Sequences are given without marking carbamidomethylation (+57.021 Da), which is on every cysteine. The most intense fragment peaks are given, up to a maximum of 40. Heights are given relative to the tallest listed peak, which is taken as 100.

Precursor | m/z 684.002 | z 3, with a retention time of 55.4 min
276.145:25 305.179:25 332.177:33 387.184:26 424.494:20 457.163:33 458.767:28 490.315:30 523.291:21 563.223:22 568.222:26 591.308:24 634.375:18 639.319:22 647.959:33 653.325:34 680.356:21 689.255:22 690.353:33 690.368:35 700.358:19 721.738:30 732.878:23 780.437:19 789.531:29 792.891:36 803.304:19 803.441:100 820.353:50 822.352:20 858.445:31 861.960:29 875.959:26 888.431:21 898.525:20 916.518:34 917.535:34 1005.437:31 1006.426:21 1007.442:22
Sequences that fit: {"RTFIGDLIEGQWNDEEK": 0.90}
Share of listed intensity explained: 32%; Cleavages seen: 5 of 16; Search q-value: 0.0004; Source protein: OB domain-containing protein (NEF87_002662, A0ABY6HU33); Position in protein: 22-38; Taxon: Candidatus Lokiarchaeum; Precursor neutral mass: 2048.984 Da; Stretches of unproven order: R1-D6, G10-Q11, W12-K17
Peak annotations:
820.353: y6
1005.437: y8
690.353: b6
803.441: b7
916.518: b8
458.767: b8(2+)
523.291: b9(2+)
387.184: y3-H2O
898.525: b8-H2O
700.358: b12-NH3(2+)

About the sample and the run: Sampled organism(s): Candidatus Lokiarchaeum ossiferum. Recorded for this sample: material: formaldehyde-crosslinked cell lysate; treatment: anti-Lokiactin antibody pull-down; extract: immunoprecipitation, on-bead digest. Digestion: trypsin. Acquisition was done on timsTOF HT.